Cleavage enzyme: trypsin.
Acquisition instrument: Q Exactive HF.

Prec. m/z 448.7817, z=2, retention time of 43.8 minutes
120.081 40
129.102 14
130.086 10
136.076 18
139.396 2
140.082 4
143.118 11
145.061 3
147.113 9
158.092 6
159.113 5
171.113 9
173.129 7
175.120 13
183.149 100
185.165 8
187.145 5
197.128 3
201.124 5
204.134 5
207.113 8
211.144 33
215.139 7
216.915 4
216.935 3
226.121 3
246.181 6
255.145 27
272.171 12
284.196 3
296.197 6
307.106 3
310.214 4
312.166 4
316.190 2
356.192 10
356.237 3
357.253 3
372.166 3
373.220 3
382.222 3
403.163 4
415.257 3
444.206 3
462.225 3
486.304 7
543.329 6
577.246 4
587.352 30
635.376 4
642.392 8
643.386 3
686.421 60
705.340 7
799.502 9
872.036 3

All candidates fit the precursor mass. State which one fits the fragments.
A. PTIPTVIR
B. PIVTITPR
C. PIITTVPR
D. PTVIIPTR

Option B: PIVTITPR. A count of matched b and y ions gives 2 for A, 9 for B, 5 for C and 4 for D.

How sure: almost certain
Marked peaks:
| m/z | ion |
|---|---|
| 183.149 | a2+ |
| 686.421 | y6+ |
| 211.144 | b2+ |
| 587.352 | y5+ |
| 255.145 | y2-NH3+ |
| 175.120 | y1+ |
| 272.171 | y2+ |
| 356.192 | y3-NH3+ |
| 799.502 | y7+ |
| 215.139 | int TI |
| 173.129 | int VT-CO |
| 486.304 | y4+ |
| 158.092 | y1-NH3+ |
| 201.124 | int VT |
| 187.145 | int TI-CO |
| 310.214 | b3+ |
| 373.220 | y3+ |
| 415.257 | int VTIT |
| 197.128 | int TI-H2O |
| 316.190 | int TIT |